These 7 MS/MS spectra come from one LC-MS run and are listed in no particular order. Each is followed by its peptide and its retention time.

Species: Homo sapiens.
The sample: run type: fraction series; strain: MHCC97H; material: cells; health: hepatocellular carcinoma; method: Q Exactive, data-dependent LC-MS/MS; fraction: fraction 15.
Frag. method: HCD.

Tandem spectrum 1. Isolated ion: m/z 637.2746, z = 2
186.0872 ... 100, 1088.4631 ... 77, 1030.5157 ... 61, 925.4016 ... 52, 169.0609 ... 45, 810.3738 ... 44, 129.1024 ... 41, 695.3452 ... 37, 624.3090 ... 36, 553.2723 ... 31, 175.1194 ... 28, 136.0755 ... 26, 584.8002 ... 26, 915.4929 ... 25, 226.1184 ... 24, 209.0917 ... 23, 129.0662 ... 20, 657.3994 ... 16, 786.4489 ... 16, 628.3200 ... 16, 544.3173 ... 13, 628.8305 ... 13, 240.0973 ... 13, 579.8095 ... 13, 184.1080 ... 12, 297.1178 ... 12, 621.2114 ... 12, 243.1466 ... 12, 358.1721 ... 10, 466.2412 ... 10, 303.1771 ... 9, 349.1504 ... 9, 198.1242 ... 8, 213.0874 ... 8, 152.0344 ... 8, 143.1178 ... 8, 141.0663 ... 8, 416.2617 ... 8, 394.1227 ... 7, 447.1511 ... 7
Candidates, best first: {"GQYDDAASYQR": 0.99}
Annotated peaks:
186.0872 ... 100 [b2], 1088.4631 ... 77 [y9], 1030.5157 ... 61 [n/a], 925.4016 ... 52 [y8], 169.0609 ... 45 [b2-NH3], 810.3738 ... 44 [y7], 129.1024 ... 41 [n/a], 695.3452 ... 37 [y6], 624.3090 ... 36 [y5], 553.2723 ... 31 [y4], 175.1194 ... 28 [y1], 136.0755 ... 26 [imm. Y], 584.8002 ... 26 [n/a], 915.4929 ... 25 [n/a], 226.1184 ... 24 [n/a], 209.0917 ... 23 [n/a], 129.0662 ... 20 [n/a], 657.3994 ... 16 [n/a], 786.4489 ... 16 [n/a], 628.3200 ... 16 [n/a], 544.3173 ... 13 [n/a], 628.8305 ... 13 [n/a], 240.0973 ... 13 [n/a], 579.8095 ... 13 [n/a], 184.1080 ... 12 [n/a], 297.1178 ... 12 [n/a], 621.2114 ... 12 [n/a], 243.1466 ... 12 [n/a], 358.1721 ... 10 [n/a], 466.2412 ... 10 [y3], 303.1771 ... 9 [y2], 349.1504 ... 9 [b3], 198.1242 ... 8 [n/a], 213.0874 ... 8 [n/a], 152.0344 ... 8 [n/a], 143.1178 ... 8 [n/a], 141.0663 ... 8 [n/a], 416.2617 ... 8 [n/a], 394.1227 ... 7 [internal-YDD], 447.1511 ... 7 [b4-NH3]
Retention time: 15.9 min

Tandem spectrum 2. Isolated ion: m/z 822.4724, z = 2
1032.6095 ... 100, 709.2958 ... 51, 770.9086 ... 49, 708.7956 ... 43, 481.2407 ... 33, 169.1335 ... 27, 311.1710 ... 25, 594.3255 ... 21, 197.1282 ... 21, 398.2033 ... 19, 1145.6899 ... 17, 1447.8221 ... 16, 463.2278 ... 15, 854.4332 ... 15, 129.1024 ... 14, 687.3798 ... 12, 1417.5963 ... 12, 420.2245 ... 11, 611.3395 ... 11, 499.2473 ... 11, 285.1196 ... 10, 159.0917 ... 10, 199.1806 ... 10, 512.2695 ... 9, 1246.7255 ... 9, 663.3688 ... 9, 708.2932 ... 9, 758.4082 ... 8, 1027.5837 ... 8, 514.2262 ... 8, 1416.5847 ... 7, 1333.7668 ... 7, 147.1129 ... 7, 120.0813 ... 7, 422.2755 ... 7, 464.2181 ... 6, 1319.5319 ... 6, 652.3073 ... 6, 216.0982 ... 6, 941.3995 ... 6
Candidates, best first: {"PVNSTIPITAEVFKK": 0.99}
Annotated peaks:
1032.6095 ... 100 [y9], 709.2958 ... 51 [n/a], 770.9086 ... 49 [n/a], 708.7956 ... 43 [n/a], 481.2407 ... 33 [b5-H2O], 169.1335 ... 27 [a2], 311.1710 ... 25 [b3], 594.3255 ... 21 [b6-H2O], 197.1282 ... 21 [b2], 398.2033 ... 19 [b4], 1145.6899 ... 17 [y10], 1447.8221 ... 16 [y13], 463.2278 ... 15 [n/a], 854.4332 ... 15 [n/a], 129.1024 ... 14 [y1-H2O], 687.3798 ... 12 [n/a], 1417.5963 ... 12 [n/a], 420.2245 ... 11 [n/a], 611.3395 ... 11 [internal-PITAEV], 499.2473 ... 11 [b5], 285.1196 ... 10 [n/a], 159.0917 ... 10 [n/a], 199.1806 ... 10 [n/a], 512.2695 ... 9 [internal-PITAE], 1246.7255 ... 9 [y11], 663.3688 ... 9 [n/a], 708.2932 ... 9 [n/a], 758.4082 ... 8 [n/a], 1027.5837 ... 8 [n/a], 514.2262 ... 8 [n/a], 1416.5847 ... 7 [n/a], 1333.7668 ... 7 [y12], 147.1129 ... 7 [y1], 120.0813 ... 7 [imm. F], 422.2755 ... 7 [y3], 464.2181 ... 6 [n/a], 1319.5319 ... 6 [n/a], 652.3073 ... 6 [n/a], 216.0982 ... 6 [n/a], 941.3995 ... 6 [n/a]
Retention time: 32.2 min

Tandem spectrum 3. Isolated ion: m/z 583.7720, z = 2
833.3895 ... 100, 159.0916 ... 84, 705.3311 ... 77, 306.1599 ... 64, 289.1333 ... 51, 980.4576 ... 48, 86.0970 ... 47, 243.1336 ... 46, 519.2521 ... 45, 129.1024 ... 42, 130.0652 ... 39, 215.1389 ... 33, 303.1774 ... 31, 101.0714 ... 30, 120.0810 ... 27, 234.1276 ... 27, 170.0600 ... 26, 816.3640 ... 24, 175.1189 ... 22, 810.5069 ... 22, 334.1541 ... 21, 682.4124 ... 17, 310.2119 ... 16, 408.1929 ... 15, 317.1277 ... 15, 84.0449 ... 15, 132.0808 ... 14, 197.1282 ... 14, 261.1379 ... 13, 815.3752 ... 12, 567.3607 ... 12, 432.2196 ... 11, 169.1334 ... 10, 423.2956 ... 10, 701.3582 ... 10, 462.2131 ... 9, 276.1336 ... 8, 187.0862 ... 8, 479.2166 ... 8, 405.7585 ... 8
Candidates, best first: {"WFQWSEQR": 0.99}
Annotated peaks:
833.3895 ... 100 [y6], 159.0916 ... 84 [imm. W], 705.3311 ... 77 [y5], 306.1599 ... 64 [a2], 289.1333 ... 51 [n/a], 980.4576 ... 48 [y7], 86.0970 ... 47 [n/a], 243.1336 ... 46 [n/a], 519.2521 ... 45 [y4], 129.1024 ... 42 [n/a], 130.0652 ... 39 [n/a], 215.1389 ... 33 [n/a], 303.1774 ... 31 [y2], 101.0714 ... 30 [imm. Q], 120.0810 ... 27 [imm. F], 234.1276 ... 27 [n/a], 170.0600 ... 26 [n/a], 816.3640 ... 24 [y6-NH3], 175.1189 ... 22 [y1], 810.5069 ... 22 [n/a], 334.1541 ... 21 [b2], 682.4124 ... 17 [n/a], 310.2119 ... 16 [n/a], 408.1929 ... 15 [y6-H2O^2+], 317.1277 ... 15 [n/a], 84.0449 ... 15 [imm. E-H2O], 132.0808 ... 14 [n/a], 197.1282 ... 14 [n/a], 261.1379 ... 13 [n/a], 815.3752 ... 12 [y6-H2O], 567.3607 ... 12 [n/a], 432.2196 ... 11 [y3], 169.1334 ... 10 [n/a], 423.2956 ... 10 [n/a], 701.3582 ... 10 [n/a], 462.2131 ... 9 [b3], 276.1336 ... 8 [internal-FQ], 187.0862 ... 8 [n/a], 479.2166 ... 8 [n/a], 405.7585 ... 8 [n/a]
Retention time: 33.3 min

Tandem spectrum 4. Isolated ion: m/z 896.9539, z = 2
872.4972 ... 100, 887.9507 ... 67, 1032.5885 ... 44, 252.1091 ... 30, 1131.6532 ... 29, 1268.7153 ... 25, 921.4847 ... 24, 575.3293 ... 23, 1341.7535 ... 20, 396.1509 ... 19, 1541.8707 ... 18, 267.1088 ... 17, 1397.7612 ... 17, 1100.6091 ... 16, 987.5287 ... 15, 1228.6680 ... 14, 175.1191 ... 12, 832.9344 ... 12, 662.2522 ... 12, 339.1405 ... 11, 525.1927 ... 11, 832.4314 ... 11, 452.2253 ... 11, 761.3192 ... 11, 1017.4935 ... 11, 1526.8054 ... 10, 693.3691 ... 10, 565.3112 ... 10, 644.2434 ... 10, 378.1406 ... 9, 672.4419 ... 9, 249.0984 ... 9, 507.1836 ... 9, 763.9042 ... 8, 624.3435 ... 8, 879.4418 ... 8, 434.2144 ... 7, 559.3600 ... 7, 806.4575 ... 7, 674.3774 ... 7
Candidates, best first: {"EHEEHVC[+57.0215]SILASLLR": 0.99}
Annotated peaks:
872.4972 ... 100 [n/a], 887.9507 ... 67 [precursor-H2O^2+], 1032.5885 ... 44 [y9], 252.1091 ... 30 [n/a], 1131.6532 ... 29 [y10], 1268.7153 ... 25 [y11], 921.4847 ... 24 [n/a], 575.3293 ... 23 [n/a], 1341.7535 ... 20 [n/a], 396.1509 ... 19 [b3], 1541.8707 ... 18 [n/a], 267.1088 ... 17 [b2], 1397.7612 ... 17 [y12], 1100.6091 ... 16 [n/a], 987.5287 ... 15 [n/a], 1228.6680 ... 14 [n/a], 175.1191 ... 12 [y1], 832.9344 ... 12 [y14^2+ 13C], 662.2522 ... 12 [b5], 339.1405 ... 11 [n/a], 525.1927 ... 11 [b4], 832.4314 ... 11 [y14^2+], 452.2253 ... 11 [n/a], 761.3192 ... 11 [b6], 1017.4935 ... 11 [n/a], 1526.8054 ... 10 [y13], 693.3691 ... 10 [n/a], 565.3112 ... 10 [n/a], 644.2434 ... 10 [b5-H2O], 378.1406 ... 9 [b3-H2O], 672.4419 ... 9 [y6], 249.0984 ... 9 [b2-H2O], 507.1836 ... 9 [b4-H2O], 763.9042 ... 8 [y13^2+], 624.3435 ... 8 [n/a], 879.4418 ... 8 [n/a], 434.2144 ... 7 [n/a], 559.3600 ... 7 [y5], 806.4575 ... 7 [n/a], 674.3774 ... 7 [n/a]
Probably co-isolated: HNSILQLDPSIPGVFR, charge 2, m/z 896.99; its peaks: b2 at 252.1091, b3 at 339.1405, b4 at 452.2253, b5 at 565.3112, y5 at 575.3293, b6 at 693.3691, b7 at 806.4575, y8 at 872.4972, b8 at 921.4847, y9 at 987.5287, y10 at 1100.6091, y11 at 1228.6680, y12 at 1341.7535, y14 at 1541.8707
Retention time: 40.3 min

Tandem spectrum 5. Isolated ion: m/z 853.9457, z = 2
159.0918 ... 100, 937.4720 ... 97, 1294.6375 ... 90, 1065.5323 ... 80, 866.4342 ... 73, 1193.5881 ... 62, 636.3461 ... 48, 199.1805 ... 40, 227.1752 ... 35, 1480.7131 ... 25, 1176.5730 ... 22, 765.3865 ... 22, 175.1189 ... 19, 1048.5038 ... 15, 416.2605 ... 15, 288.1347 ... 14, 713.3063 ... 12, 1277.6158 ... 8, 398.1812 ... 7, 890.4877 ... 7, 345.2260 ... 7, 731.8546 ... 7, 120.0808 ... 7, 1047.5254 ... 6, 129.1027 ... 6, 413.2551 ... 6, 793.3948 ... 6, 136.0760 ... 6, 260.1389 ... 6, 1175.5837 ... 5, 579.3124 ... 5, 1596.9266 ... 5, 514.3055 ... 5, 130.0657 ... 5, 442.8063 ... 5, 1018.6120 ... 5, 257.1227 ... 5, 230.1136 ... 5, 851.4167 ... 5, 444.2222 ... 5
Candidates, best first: {"LLWTQQATEGYAGIR": 0.99}
Annotated peaks:
159.0918 ... 100 [imm. W], 937.4720 ... 97 [y9], 1294.6375 ... 90 [y12], 1065.5323 ... 80 [y10], 866.4342 ... 73 [y8], 1193.5881 ... 62 [y11], 636.3461 ... 48 [y6], 199.1805 ... 40 [a2], 227.1752 ... 35 [b2], 1480.7131 ... 25 [y13], 1176.5730 ... 22 [y11-NH3], 765.3865 ... 22 [y7], 175.1189 ... 19 [y1], 1048.5038 ... 15 [y10-NH3], 416.2605 ... 15 [y4], 288.1347 ... 14 [internal-WT], 713.3063 ... 12 [n/a], 1277.6158 ... 8 [y12-NH3], 398.1812 ... 7 [n/a], 890.4877 ... 7 [n/a], 345.2260 ... 7 [y3], 731.8546 ... 7 [y13-H2O^2+], 120.0808 ... 7 [n/a], 1047.5254 ... 6 [y10-H2O], 129.1027 ... 6 [n/a], 413.2551 ... 6 [b3], 793.3948 ... 6 [n/a], 136.0760 ... 6 [imm. Y], 260.1389 ... 6 [internal-WT-CO], 1175.5837 ... 5 [y11-H2O], 579.3124 ... 5 [n/a], 1596.9266 ... 5 [n/a], 514.3055 ... 5 [b4], 130.0657 ... 5 [n/a], 442.8063 ... 5 [n/a], 1018.6120 ... 5 [n/a], 257.1227 ... 5 [internal-QQ], 230.1136 ... 5 [internal-TQ], 851.4167 ... 5 [n/a], 444.2222 ... 5 [n/a]
Retention time: 36.9 min

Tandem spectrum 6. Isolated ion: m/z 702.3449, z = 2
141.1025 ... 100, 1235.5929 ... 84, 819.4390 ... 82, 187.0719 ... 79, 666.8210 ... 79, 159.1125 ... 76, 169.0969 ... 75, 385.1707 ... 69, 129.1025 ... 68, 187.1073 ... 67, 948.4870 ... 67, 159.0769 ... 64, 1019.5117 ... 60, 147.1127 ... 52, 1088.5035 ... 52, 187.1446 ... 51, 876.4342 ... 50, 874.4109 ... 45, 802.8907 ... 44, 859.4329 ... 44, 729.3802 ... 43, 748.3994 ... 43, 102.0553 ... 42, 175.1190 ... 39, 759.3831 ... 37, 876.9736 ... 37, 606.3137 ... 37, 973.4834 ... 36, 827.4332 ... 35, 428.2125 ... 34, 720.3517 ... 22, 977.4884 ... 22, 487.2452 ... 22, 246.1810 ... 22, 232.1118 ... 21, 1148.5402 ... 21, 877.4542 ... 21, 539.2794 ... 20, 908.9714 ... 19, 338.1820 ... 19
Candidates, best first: {"APSEAEASC[+57.0215]AALVK": 0.99}
Annotated peaks:
141.1025 ... 100 [a2], 1235.5929 ... 84 [y12], 819.4390 ... 82 [y8], 187.0719 ... 79 [n/a], 666.8210 ... 79 [y13^2+], 159.1125 ... 76 [n/a], 169.0969 ... 75 [b2], 385.1707 ... 69 [b4], 129.1025 ... 68 [y1-H2O], 187.1073 ... 67 [n/a], 948.4870 ... 67 [y9], 159.0769 ... 64 [n/a], 1019.5117 ... 60 [y10], 147.1127 ... 52 [y1], 1088.5035 ... 52 [n/a], 187.1446 ... 51 [n/a], 876.4342 ... 50 [n/a], 874.4109 ... 45 [n/a], 802.8907 ... 44 [n/a], 859.4329 ... 44 [n/a], 729.3802 ... 43 [n/a], 748.3994 ... 43 [y7], 102.0553 ... 42 [imm. E], 175.1190 ... 39 [n/a], 759.3831 ... 37 [n/a], 876.9736 ... 37 [n/a], 606.3137 ... 37 [n/a], 973.4834 ... 36 [n/a], 827.4332 ... 35 [n/a], 428.2125 ... 34 [n/a], 720.3517 ... 22 [n/a], 977.4884 ... 22 [n/a], 487.2452 ... 22 [n/a], 246.1810 ... 22 [y2], 232.1118 ... 21 [n/a], 1148.5402 ... 21 [n/a], 877.4542 ... 21 [n/a], 539.2794 ... 20 [n/a], 908.9714 ... 19 [n/a], 338.1820 ... 19 [n/a]
Retention time: 20.4 min

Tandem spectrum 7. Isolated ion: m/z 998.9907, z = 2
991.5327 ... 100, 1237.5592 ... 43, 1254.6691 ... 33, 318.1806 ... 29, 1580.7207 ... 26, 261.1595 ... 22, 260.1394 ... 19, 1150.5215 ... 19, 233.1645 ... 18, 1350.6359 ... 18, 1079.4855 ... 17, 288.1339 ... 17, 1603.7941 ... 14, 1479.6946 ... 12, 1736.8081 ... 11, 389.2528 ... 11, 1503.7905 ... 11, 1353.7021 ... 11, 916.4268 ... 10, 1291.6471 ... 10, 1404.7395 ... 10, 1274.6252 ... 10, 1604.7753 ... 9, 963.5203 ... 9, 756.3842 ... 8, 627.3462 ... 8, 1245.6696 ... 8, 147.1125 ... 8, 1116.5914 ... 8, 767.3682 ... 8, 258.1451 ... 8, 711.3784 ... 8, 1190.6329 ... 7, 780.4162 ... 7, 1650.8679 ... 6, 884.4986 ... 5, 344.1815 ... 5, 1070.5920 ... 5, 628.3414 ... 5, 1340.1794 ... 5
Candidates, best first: {"FLGVTELSAYC[+57.0215]EGYFLK": 0.99}
Annotated peaks:
991.5327 ... 100 [n/a], 1237.5592 ... 43 [y10], 1254.6691 ... 33 [n/a], 318.1806 ... 29 [b3], 1580.7207 ... 26 [y13], 261.1595 ... 22 [b2], 260.1394 ... 19 [n/a], 1150.5215 ... 19 [y9], 233.1645 ... 18 [a2], 1350.6359 ... 18 [y11], 1079.4855 ... 17 [y8], 288.1339 ... 17 [n/a], 1603.7941 ... 14 [n/a], 1479.6946 ... 12 [y12], 1736.8081 ... 11 [y15], 389.2528 ... 11 [y3-H2O], 1503.7905 ... 11 [n/a], 1353.7021 ... 11 [n/a], 916.4268 ... 10 [y7], 1291.6471 ... 10 [n/a], 1404.7395 ... 10 [n/a], 1274.6252 ... 10 [n/a], 1604.7753 ... 9 [n/a], 963.5203 ... 9 [n/a], 756.3842 ... 8 [y6], 627.3462 ... 8 [y5], 1245.6696 ... 8 [n/a], 147.1125 ... 8 [y1], 1116.5914 ... 8 [n/a], 767.3682 ... 8 [n/a], 258.1451 ... 8 [internal-GVT], 711.3784 ... 8 [n/a], 1190.6329 ... 7 [n/a], 780.4162 ... 7 [n/a], 1650.8679 ... 6 [n/a], 884.4986 ... 5 [n/a], 344.1815 ... 5 [internal-TEL], 1070.5920 ... 5 [n/a], 628.3414 ... 5 [n/a], 1340.1794 ... 5 [n/a]
Retention time: 47.9 min